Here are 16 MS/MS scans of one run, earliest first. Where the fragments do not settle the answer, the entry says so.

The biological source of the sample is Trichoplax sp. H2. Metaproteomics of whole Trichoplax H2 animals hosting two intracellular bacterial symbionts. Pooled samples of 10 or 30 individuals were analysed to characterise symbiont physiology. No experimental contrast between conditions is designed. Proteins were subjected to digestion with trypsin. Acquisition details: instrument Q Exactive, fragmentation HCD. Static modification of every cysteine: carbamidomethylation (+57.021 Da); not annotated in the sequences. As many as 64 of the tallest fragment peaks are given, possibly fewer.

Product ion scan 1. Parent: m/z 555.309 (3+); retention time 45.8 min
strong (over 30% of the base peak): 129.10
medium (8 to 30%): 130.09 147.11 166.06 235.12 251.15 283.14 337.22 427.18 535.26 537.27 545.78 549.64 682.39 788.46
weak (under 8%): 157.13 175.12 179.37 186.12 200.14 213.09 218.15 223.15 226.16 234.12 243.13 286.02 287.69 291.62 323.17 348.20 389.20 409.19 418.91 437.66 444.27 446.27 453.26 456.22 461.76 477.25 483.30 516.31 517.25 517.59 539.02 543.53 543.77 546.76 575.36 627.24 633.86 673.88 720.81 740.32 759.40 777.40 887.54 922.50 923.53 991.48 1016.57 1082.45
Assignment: unknown

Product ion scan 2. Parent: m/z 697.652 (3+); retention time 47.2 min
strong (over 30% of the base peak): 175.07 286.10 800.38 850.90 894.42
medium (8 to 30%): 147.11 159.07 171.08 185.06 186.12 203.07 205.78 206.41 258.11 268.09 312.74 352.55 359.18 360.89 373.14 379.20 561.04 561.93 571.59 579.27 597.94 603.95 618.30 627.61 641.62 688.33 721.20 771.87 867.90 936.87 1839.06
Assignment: DSTSTGSDTSSSKDKIDTMK
ID confidence: 90%
Also possible: none close
Fragment annotation: y1 at 147.11, int. TG at 159.07, a2 at 175.07, b2-18 at 185.06, b2 at 203.07, b3-18 at 286.10, b4-18 at 373.14, y3 at 379.20, y14^2+ at 771.87, y15^2+ at 800.38, y16^2+ at 850.90, y17^2+ at 894.42

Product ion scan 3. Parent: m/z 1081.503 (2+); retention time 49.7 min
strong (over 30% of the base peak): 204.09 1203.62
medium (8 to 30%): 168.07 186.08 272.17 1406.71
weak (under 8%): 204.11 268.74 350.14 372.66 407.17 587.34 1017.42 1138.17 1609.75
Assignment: unknown

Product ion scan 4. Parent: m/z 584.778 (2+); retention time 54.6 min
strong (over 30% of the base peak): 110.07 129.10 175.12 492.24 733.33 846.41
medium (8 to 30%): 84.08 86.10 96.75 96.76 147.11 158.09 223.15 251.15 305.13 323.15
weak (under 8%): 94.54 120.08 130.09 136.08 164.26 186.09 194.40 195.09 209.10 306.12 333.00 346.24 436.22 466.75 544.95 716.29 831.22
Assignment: NAHINEWER
ID confidence: 80%
Also possible: none close
Fragment annotation: immonium L/I at 86.10, immonium H at 110.07, a2 at 158.09, y1 at 175.12, b2 at 186.09, int. AH at 209.10, int. HI-28 at 223.15, int. HI at 251.15, b3-18 at 305.13, b3-17 at 306.12, b3 at 323.15, b4 at 436.22, y7^2+ at 492.24, y5-17 at 716.29, y5 at 733.33, y6 at 846.41

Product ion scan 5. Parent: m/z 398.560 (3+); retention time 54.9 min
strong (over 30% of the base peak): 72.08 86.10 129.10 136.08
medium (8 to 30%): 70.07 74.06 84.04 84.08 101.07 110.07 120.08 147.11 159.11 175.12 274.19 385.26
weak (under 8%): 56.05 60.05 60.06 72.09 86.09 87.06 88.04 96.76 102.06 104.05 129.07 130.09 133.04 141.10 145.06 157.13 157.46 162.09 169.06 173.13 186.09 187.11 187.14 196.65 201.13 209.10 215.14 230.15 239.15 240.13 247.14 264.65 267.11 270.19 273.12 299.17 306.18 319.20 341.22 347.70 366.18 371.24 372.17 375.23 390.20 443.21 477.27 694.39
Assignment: not identified

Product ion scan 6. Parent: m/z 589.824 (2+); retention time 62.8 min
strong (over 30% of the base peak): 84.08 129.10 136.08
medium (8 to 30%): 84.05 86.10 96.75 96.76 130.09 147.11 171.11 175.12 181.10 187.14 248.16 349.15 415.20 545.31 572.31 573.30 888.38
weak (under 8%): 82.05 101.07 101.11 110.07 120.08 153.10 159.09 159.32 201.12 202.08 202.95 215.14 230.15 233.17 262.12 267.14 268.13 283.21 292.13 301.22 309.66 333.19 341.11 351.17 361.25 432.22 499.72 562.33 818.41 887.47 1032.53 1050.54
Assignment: KYDNPTVLTK
ID confidence: 85%
Also possible: none close
Fragment annotation: immonium K-17 at 84.08, immonium L/I at 86.10, a1 at 101.11, y1-18 at 129.10, y1-17 at 130.09, immonium Y at 136.08, y1 at 147.11, y2-18 at 230.15, y2 at 248.16, b6-18^2+ at 351.17, y3 at 361.25, b7 at 818.41, y8 at 887.47, b9 at 1032.53, y9 at 1050.54

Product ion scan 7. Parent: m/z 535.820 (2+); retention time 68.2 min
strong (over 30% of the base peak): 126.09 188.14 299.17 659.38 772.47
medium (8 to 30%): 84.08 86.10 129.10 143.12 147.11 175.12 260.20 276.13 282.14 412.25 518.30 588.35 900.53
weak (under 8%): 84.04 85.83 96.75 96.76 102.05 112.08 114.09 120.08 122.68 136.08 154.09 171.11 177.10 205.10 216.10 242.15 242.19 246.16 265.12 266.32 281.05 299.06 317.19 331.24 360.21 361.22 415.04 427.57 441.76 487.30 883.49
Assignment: IGQIENKIR
ID confidence: 55%
Also possible: none close
Fragment annotation: immonium E-18 at 84.04, immonium K-17 at 84.08, immonium L/I at 86.10, immonium E at 102.05, a2 at 143.12, b2 at 171.11, y1 at 175.12, int. KI at 242.19, b3-17 at 282.14, b3 at 299.17, b4 at 412.25, y7-18^2+ at 441.76, y5 at 659.38, y6 at 772.47, y7-17 at 883.49, y7 at 900.53

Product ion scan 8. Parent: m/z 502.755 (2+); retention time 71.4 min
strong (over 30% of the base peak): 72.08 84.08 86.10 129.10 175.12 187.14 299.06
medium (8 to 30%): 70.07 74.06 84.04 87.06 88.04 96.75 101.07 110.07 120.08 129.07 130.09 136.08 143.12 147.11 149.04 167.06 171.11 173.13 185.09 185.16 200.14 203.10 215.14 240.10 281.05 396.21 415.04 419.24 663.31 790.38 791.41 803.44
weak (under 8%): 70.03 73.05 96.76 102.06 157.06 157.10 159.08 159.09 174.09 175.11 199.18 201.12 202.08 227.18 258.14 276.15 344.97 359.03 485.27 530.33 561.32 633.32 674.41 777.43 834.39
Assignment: unidentified

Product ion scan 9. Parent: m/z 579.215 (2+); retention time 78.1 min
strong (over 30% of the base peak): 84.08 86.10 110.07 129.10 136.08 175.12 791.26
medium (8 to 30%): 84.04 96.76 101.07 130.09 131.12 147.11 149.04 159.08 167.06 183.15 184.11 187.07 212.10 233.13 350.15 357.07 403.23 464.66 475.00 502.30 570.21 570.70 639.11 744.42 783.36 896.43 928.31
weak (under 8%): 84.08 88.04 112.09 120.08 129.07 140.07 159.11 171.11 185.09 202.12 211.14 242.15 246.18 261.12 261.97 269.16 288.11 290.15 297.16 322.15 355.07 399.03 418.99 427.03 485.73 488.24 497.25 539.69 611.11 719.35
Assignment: unidentified

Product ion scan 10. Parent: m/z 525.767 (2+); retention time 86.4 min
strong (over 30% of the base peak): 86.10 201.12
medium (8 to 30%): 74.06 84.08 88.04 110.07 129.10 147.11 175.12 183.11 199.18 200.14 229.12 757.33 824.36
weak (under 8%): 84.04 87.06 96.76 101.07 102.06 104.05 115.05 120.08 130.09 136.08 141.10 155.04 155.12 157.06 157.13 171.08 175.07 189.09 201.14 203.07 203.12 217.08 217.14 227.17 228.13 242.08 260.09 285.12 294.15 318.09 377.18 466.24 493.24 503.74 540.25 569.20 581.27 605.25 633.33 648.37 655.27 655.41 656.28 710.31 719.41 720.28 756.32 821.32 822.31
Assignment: LLNEDYAGR
ID confidence: 60%
Also possible: none close
Fragment annotation: immonium E-18 at 84.04, immonium L/I at 86.10, immonium N at 87.06, immonium D at 88.04, immonium E at 102.06, immonium Y at 136.08, y1 at 175.12, a2 at 199.18, b2 at 227.17, y4 at 466.24, y5 at 581.27, y6 at 710.31, y7 at 824.36

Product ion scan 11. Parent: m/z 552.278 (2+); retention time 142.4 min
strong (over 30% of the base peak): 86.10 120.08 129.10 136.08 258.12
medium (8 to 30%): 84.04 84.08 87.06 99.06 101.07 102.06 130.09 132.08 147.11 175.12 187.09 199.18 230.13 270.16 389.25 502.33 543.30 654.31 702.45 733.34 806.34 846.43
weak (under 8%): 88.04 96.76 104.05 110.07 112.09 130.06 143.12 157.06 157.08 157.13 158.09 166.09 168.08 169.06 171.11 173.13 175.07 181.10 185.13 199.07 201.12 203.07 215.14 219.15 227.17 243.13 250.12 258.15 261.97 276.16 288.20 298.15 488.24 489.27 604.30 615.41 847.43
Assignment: AWIEDNSRI
ID confidence: 80%
Also possible: none close
Fragment annotation: immonium E-18 at 84.04, immonium L/I at 86.10, immonium N at 87.06, immonium D at 88.04, immonium E at 102.06, immonium R-17 at 112.09, a2 at 230.13, b2 at 258.12, y2 at 288.20, y4 at 489.27, y5 at 604.30, y6 at 733.34, y7 at 846.43
Probable co-eluting peptide: QGSESILTLR/2 at m/z 552.31, with y1 at 175.12, y3 at 389.25, y4 at 502.33, y5 at 615.41, y6 at 702.45

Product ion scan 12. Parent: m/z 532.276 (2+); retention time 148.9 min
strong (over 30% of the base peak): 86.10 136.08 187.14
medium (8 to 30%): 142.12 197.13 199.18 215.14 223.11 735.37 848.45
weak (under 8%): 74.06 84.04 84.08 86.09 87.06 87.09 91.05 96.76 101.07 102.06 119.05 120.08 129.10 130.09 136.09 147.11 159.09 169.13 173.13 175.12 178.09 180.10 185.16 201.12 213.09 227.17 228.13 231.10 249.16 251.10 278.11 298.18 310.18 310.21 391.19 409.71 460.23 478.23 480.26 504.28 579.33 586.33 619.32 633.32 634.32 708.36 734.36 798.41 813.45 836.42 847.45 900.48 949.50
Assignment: YSYNLIYK
ID confidence: 50%
Also possible: none close
Fragment annotation: immonium K-17 at 84.08, immonium L/I at 86.10, immonium N at 87.06, y1-18 at 129.10, y1-17 at 130.09, immonium Y at 136.08, y1 at 147.11, a2 at 223.11, b2 at 251.10, y2 at 310.18, int. SYNL at 478.23, y6 at 813.45, y7 at 900.48
Probable co-eluting peptide: ITLTELSER/2 at m/z 531.30, with y1 at 175.12, b2 at 215.14, y3 at 391.19, y4 at 504.28, y5 at 633.32, y6 at 734.36, y7 at 847.45

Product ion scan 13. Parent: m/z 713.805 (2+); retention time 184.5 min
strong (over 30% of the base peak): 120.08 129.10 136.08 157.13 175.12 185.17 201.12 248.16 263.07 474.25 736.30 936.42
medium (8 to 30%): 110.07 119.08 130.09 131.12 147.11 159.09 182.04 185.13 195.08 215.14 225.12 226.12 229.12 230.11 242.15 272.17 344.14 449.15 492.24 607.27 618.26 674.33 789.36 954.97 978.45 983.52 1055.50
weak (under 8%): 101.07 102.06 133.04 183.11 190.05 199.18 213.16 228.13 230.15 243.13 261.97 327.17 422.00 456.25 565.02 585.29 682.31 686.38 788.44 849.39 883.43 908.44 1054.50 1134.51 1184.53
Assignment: no reliable match

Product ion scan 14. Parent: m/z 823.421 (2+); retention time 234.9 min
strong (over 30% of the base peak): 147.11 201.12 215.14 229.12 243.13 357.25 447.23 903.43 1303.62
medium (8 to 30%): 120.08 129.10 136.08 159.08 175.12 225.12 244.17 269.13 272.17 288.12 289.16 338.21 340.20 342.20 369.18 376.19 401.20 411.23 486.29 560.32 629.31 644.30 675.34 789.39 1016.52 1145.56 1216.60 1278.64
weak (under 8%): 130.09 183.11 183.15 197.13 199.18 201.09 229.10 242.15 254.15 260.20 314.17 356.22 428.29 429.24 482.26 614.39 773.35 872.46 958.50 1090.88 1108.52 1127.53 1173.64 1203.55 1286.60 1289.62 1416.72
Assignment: GPNVAVLCEYDALPK
ID confidence: 60%
Also possible: none close
Fragment annotation: y1-18 at 129.10, y1-17 at 130.09, immonium Y at 136.08, y1 at 147.11, y2 at 244.17, b3 at 269.13, y3 at 357.25, y4 at 428.29, y11 at 1278.64

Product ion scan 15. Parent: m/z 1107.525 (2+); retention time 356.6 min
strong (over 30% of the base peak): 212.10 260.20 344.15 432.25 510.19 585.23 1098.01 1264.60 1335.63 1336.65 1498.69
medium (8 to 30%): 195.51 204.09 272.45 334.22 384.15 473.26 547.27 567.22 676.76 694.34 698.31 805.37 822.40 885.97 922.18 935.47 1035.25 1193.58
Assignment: not identified

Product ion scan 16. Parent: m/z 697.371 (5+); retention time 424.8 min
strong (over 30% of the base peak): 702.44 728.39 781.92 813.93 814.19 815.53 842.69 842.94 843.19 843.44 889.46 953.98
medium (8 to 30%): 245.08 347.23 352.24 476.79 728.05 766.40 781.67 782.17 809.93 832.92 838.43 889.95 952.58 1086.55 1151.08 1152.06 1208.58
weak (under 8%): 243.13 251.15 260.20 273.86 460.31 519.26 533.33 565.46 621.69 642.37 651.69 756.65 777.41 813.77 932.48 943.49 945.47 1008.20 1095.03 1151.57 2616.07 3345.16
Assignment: no peptide assigned